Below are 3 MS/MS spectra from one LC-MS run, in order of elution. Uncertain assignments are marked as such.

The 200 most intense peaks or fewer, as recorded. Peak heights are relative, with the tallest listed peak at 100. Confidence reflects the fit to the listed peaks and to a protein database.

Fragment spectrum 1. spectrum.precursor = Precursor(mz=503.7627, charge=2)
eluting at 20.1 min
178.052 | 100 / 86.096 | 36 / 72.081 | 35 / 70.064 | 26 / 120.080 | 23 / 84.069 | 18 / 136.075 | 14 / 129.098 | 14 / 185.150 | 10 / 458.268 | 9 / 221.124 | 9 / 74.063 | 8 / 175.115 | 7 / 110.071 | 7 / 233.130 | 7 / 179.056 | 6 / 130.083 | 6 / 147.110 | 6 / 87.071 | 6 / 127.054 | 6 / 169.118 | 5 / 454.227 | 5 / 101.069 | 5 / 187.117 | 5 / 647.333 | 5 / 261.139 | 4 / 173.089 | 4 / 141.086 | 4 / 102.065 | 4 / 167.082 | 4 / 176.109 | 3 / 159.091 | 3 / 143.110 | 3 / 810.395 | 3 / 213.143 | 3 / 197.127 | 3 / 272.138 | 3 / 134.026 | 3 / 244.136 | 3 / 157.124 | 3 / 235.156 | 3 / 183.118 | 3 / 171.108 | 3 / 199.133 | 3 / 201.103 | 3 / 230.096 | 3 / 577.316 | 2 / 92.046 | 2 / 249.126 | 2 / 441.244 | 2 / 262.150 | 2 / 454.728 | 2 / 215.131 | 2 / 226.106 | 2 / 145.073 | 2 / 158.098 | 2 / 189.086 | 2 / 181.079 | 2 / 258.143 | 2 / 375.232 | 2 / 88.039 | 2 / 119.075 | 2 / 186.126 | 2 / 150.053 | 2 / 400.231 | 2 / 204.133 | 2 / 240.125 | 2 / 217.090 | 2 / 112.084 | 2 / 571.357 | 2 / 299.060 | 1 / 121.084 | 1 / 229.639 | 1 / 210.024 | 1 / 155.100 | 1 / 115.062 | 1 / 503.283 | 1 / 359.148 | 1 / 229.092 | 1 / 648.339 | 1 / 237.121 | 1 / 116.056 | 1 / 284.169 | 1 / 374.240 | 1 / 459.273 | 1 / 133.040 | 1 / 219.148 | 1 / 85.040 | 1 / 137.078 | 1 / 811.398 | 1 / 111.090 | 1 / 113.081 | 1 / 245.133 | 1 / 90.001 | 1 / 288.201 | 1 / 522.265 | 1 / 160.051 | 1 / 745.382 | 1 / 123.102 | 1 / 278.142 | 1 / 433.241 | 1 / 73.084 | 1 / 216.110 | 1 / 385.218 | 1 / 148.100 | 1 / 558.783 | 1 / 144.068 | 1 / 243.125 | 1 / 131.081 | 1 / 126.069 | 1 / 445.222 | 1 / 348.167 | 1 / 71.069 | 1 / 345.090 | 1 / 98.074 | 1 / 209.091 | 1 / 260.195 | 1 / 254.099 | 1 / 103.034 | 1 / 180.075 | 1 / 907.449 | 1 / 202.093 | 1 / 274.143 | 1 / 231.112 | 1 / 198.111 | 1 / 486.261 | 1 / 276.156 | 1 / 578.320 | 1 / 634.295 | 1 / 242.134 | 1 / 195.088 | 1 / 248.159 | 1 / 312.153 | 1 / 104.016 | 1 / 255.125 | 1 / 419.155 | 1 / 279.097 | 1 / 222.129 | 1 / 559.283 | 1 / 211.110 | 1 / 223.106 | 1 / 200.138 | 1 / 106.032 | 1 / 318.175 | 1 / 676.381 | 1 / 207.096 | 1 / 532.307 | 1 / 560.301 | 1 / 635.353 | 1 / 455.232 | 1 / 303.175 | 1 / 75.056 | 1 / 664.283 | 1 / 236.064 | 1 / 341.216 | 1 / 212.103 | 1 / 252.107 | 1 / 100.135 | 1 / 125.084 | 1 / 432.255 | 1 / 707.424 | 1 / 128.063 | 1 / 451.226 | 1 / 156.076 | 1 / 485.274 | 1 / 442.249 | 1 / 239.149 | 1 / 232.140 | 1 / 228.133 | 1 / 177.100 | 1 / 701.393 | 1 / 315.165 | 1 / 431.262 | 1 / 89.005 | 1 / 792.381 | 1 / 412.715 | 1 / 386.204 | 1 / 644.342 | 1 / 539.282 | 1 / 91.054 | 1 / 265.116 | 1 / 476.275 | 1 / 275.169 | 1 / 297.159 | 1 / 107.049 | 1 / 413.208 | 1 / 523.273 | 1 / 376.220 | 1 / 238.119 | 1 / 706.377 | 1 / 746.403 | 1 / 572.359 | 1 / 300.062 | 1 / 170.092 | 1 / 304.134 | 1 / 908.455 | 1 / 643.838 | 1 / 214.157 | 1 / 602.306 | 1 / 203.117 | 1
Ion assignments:
- 147.110: y1 +K
- 204.133: y2 +G
- 374.240: y4 +LG
- 560.301: y5 +E(cam)
- 647.333: y6 +S
- 810.395: y7 +Y
- 907.449: y8 +P
- 454.227: y8++
- 197.127: b2 +VP
- 130.083: y1-NH3
- 272.138: y5-NH3++
- 315.165: y6-H2O++
- 792.381: y7-H2O
- 445.222: y8-H2O++
- 228.133: LGG internal
- 70.064: P immonium
- 72.081: V immonium
- 86.096: L/I immonium
- 136.075: Y immonium
- 71.069: P immonium isotope
- 73.084: V immonium isotope
- 137.078: Y immonium isotope
- 454.728: y8++ isotope
- 455.232: y8++ 2nd isotope
- 648.339: y6 isotope
- 811.398: y7 isotope
- 908.455: y8 isotope
Top hit: VPYSE(cam)LGGK
Match confidence: 70%
Observed mass: 1005.511 Da

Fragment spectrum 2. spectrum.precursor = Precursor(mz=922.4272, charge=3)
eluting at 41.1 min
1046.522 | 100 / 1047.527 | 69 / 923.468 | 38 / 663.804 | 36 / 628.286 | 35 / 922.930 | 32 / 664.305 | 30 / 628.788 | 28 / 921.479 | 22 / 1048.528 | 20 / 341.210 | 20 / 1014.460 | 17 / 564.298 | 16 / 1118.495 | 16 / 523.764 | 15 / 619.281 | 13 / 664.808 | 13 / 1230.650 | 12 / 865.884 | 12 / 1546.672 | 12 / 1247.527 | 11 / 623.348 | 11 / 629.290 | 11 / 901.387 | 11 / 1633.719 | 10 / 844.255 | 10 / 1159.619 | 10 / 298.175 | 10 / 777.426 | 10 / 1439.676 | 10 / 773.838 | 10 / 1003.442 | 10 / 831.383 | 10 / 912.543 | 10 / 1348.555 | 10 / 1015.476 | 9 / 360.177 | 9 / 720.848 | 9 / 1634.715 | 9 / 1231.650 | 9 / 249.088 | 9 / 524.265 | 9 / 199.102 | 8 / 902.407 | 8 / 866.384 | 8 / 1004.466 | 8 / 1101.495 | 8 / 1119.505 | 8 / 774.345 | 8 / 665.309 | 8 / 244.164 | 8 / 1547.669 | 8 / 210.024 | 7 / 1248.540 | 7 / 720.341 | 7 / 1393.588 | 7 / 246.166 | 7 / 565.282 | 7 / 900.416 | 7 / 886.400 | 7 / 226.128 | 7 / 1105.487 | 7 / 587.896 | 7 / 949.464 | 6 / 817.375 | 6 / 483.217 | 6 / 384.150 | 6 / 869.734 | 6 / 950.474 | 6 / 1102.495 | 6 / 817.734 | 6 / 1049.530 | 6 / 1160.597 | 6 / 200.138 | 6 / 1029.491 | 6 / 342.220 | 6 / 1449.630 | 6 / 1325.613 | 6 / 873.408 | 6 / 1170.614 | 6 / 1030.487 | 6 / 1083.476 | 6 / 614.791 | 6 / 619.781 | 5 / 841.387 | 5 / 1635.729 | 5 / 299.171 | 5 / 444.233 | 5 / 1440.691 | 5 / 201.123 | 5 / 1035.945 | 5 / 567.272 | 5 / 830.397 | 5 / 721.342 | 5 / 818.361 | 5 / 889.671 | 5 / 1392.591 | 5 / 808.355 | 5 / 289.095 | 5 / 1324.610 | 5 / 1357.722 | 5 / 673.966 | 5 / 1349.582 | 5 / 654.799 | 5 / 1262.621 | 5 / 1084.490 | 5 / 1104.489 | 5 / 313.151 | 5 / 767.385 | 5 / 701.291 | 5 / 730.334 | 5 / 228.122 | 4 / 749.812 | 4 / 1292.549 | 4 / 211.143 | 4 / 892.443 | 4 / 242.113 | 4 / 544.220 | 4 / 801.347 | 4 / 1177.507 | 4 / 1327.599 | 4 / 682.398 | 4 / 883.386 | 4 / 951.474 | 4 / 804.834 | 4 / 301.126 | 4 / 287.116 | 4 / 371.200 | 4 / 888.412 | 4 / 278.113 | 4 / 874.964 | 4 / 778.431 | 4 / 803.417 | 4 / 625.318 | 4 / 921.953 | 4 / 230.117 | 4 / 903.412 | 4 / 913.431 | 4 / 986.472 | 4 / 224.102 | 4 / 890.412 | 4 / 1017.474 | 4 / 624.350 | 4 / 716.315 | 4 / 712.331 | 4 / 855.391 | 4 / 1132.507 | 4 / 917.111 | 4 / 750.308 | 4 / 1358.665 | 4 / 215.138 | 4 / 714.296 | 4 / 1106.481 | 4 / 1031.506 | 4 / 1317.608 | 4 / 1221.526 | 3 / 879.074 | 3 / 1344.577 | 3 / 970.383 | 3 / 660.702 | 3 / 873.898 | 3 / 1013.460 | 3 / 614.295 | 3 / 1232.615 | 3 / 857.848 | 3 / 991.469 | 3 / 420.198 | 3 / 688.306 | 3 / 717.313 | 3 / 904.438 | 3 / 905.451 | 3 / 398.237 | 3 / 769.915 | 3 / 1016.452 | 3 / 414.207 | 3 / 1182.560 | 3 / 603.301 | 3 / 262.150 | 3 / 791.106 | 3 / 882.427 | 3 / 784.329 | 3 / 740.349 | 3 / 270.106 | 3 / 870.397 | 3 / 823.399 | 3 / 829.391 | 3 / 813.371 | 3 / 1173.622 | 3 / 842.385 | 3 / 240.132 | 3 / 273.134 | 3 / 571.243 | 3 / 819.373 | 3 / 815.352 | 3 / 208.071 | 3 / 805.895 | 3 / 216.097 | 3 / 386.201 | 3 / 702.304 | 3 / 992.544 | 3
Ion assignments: -
Top hit: not identified
Observed mass: 2764.260 Da

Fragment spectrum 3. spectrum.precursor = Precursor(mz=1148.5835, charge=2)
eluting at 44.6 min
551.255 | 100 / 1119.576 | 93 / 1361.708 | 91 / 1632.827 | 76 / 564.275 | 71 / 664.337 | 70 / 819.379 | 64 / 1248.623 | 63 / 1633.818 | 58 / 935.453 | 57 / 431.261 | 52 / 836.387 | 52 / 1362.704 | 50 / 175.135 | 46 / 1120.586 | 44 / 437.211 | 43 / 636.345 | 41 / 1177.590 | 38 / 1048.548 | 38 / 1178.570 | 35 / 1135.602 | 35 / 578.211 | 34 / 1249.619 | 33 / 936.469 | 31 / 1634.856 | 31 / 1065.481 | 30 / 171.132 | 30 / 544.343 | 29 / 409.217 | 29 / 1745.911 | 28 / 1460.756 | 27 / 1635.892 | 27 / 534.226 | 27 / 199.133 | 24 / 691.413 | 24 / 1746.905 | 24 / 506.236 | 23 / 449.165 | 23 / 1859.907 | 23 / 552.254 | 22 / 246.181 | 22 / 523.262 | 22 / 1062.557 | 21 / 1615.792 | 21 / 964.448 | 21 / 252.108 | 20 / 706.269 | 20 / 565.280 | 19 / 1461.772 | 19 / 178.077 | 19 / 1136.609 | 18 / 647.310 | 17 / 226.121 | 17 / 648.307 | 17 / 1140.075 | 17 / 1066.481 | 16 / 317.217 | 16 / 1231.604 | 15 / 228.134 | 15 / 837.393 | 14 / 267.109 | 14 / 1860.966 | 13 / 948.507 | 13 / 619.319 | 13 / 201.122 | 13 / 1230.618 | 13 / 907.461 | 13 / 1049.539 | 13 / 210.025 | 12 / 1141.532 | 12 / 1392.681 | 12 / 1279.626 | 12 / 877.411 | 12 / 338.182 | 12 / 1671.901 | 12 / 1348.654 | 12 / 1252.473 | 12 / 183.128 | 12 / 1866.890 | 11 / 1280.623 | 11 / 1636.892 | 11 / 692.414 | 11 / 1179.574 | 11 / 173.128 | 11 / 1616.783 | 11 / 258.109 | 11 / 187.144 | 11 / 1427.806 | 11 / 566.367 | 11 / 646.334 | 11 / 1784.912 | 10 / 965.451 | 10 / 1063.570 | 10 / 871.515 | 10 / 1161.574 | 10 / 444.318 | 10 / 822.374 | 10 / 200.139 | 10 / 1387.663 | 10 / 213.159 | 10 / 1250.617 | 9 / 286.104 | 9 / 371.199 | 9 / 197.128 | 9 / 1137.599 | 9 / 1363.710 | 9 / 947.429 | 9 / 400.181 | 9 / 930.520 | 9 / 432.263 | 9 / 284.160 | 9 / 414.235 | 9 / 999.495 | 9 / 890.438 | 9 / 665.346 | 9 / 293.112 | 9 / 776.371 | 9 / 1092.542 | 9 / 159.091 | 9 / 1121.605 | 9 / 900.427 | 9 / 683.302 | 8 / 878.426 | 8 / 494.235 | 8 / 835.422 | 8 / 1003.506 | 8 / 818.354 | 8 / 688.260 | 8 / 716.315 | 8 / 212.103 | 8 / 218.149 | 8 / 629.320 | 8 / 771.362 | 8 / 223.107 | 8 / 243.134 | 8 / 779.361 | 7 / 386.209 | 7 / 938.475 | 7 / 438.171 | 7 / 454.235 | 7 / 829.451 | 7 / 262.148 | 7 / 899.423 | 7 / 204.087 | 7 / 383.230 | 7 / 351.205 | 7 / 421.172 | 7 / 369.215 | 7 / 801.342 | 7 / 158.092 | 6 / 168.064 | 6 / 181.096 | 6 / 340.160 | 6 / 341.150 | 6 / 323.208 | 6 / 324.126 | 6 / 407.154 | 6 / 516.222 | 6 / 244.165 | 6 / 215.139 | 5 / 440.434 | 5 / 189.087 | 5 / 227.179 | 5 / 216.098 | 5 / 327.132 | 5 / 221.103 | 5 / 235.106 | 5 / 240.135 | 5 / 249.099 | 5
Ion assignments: -
Top hit: no confident match
Observed mass: 2295.152 Da

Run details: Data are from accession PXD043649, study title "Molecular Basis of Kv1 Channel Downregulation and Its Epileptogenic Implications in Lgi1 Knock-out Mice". The sample comes from Mus musculus. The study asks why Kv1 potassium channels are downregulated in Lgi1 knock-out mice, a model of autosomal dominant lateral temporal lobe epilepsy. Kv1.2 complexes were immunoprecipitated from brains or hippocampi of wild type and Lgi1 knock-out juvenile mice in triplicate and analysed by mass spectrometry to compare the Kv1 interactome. Brain homogenate, CHAPS-solubilised, anti-Kv1.2 immunoprecipitation; proteins stacked in gel, reduced, alkylated, trypsin/LysC digested; nanoLC (Ultimate 3000) on Q Exactive. Recorded for this sample: extract: anti-Kv1.2 immunoprecipitate (CHAPS-solubilised). Proteolysis was carried out with trypsin. Measurements were performed with Q Exactive as the instrument.